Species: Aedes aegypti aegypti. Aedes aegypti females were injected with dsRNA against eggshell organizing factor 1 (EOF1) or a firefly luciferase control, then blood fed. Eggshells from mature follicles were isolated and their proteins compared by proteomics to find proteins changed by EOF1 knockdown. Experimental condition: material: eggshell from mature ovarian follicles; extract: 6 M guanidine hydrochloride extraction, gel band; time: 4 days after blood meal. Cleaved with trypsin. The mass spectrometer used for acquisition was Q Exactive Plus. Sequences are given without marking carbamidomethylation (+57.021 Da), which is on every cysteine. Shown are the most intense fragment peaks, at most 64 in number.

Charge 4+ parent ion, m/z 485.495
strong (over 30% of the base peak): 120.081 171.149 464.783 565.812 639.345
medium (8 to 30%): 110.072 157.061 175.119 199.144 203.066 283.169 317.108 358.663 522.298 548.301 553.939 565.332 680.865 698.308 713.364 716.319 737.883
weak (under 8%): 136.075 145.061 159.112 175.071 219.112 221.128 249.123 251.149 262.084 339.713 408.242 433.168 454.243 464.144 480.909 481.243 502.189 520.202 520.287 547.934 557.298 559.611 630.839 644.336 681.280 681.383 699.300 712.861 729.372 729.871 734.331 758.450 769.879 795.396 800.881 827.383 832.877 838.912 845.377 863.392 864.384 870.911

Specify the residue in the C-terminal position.
It is arginine (R).

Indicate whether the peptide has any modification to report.
Yes, namely oxidation on M6.

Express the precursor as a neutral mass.
Result 1937.951 Da; calc: (m/z − 1.00728) × 4.

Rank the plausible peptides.
VVSDNM[+15.9949]FSDLHIPHRR
P(correct): 99%
Alternative assignments: none close

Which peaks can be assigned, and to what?
120.081 imm(F), 171.149 a2+, 565.812 y9++, 639.345 y10++, 464.783 y7++, 199.144 b2+, 175.119 y1+, 522.298 y8++, 110.072 imm(H), 565.332 y4+, 548.301 y4-NH3+, 283.169 y4++, 680.865 y11-CH4SO++, 737.883 y12-CH4SO++, 713.364 y11++ 13C, 203.066 internal SD, 317.108 internal SDN, 408.242 y6++, 712.861 y11++, 175.071 internal SD-CO, 630.839 y10-NH3++, 339.713 y5++, 795.396 y13-CH4SO++, 769.879 y12++, 481.243 parent-NH3++++, 262.084 internal NM[+15.9949], 464.144 internal SDNM[+15.9949], 870.911 y14++, 557.298 y9-NH3++, 838.912 y14-CH4SO++, 251.149 internal LH, 827.383 y13++

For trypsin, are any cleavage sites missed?
1 (after R15).